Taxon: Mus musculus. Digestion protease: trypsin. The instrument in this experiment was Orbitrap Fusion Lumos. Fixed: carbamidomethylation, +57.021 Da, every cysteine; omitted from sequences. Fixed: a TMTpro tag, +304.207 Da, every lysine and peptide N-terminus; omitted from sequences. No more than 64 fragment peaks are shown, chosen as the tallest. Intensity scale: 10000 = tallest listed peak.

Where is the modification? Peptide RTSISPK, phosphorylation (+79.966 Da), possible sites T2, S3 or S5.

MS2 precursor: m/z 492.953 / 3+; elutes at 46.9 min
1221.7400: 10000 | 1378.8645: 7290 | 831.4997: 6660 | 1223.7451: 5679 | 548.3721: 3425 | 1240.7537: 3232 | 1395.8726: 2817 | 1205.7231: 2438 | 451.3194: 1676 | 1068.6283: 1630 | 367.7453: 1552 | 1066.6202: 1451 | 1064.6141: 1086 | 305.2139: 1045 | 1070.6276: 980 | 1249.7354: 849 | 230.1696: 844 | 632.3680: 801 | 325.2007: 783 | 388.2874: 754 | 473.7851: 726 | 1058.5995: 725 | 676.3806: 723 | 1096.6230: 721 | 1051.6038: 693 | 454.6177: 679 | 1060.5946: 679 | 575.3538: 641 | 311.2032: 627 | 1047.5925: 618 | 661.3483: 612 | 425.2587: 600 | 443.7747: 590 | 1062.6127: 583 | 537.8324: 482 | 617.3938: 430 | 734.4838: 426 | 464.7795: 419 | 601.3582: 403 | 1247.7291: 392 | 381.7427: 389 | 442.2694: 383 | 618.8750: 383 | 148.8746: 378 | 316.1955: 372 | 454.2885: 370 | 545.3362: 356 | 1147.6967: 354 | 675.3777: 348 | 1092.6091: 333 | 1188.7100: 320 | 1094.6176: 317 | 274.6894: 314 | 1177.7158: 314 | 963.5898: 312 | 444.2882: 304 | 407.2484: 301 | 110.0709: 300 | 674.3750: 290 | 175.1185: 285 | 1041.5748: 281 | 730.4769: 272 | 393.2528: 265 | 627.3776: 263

On the basis of b3(2+) at 325.2007 and b4(2+) at 381.7427, the site that fits is S5, not S3. S5 accounts for b3(2+) at 325.2007 and b4(2+) at 381.7427, which T2 cannot do. The answer is S5, corresponding to RTSIS[+79.9663]PK.

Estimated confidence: firm, 98%
Fragment annotation: {"y2(2+)": 274.69, "cleaved tag": 305.21, "b3-H2O(2+)": 316.20, "b3(2+)": 325.20, "b4(2+)": 381.74, "y1": 451.32, "b6-H3PO4(2+)": 464.78, "b2-NH3": 545.34, "y2": 548.37, "y3-H3PO4": 617.39, "b3-NH3": 632.37, "y4-H3PO4": 730.48, "b5-H3PO4": 831.50}